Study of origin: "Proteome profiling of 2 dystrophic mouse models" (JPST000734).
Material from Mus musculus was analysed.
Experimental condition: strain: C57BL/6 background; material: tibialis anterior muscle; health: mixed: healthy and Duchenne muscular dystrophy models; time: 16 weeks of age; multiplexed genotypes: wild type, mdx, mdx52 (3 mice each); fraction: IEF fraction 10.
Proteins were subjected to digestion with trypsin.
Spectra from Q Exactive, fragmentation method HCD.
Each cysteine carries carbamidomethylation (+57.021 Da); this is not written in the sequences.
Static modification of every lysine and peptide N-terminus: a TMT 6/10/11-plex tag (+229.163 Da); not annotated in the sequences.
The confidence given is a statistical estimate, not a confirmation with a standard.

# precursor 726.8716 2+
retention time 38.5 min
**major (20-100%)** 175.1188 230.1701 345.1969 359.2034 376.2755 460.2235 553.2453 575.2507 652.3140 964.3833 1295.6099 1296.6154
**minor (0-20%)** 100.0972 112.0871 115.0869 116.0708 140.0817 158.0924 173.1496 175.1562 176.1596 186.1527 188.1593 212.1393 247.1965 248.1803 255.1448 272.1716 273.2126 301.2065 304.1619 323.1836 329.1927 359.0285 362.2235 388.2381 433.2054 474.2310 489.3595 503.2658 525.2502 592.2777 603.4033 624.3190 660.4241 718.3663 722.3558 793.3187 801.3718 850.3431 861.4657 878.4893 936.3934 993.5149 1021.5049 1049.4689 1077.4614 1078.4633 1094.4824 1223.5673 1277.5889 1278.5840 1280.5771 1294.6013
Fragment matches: 376.2755 is y(1) | 489.3595 is y(2) | 603.4033 is y(3) | 660.4241 is y(4) | 878.4893 is y(5) | 993.5149 is y(6) | 345.1969 is b(1) | 460.2235 is b(2) | 575.2507 is b(3) | 793.3187 is b(4) | 850.3431 is b(5) | 964.3833 is b(6) | 1077.4614 is b(7) | 861.4657 is y(5)-NH3 | 936.3934 is a(6) | 1049.4689 is a(7) | 230.1701 is whole tag | 1078.4633 is b(7)+i
Peptide call: DDDW[Dioxidation]GNIK
ID confidence: probable
Mods: dioxidation on W4 | Chemical formula: C57[13C]8H99N13[15N]2O22 | Monoisotopic mass: 1451.7298 Da | From protein: Ubiquitin carboxyl-terminal hydrolase 14 (Usp14, Q9JMA1) | Residues: 55-62 | Protein's organism: Mus musculus | Observed mass: 1451.729 Da | Order taken from the database: none